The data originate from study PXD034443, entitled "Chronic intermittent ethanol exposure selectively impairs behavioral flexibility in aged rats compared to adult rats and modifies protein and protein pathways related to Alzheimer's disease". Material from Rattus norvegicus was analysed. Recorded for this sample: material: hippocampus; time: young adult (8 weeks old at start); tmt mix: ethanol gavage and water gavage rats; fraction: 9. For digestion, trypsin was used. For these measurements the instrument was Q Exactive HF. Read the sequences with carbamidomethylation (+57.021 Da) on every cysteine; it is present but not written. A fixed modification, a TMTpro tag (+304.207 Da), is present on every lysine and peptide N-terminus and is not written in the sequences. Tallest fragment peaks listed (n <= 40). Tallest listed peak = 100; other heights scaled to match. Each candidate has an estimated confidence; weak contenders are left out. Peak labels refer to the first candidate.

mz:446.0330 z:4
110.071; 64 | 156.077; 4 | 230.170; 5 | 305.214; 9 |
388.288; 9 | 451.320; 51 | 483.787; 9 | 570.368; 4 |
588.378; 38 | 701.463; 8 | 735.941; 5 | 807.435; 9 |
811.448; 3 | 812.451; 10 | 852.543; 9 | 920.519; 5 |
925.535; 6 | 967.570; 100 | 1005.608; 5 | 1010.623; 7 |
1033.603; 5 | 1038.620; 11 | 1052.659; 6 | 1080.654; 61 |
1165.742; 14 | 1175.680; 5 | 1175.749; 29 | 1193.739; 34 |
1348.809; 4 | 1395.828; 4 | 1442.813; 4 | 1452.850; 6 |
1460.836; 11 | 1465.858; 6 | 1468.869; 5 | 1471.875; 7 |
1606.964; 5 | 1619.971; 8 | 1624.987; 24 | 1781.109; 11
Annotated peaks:
  451.320 y_1
  588.378 y_2
  701.463 y_3
  852.543 b_2
  967.570 b_3
  1080.654 b_4
  1193.739 b_5
  570.368 y_2-H2O
  1052.659 a_4
  1165.742 a_5
  1781.109 parent
  110.071 immonium H
  305.214 intact tag
Leading candidate: KDDLLHK
How sure: confident
Other possibilities: none
Modifications: only the fixed ones; Chemical formula: C62[13C]21H140N14[15N]6O21; Monoisotopic mass: 1780.1029 Da; Precursor mass error: +0.0 ppm; Explained intensity: 66%; Bonds covered: 5 of 6; Protein: Vezatin (Vezt, Q5XI52); Residues: 80-86; Precursor neutral mass: 1780.103 Da; Order not fixed by the main ion series: K1-D2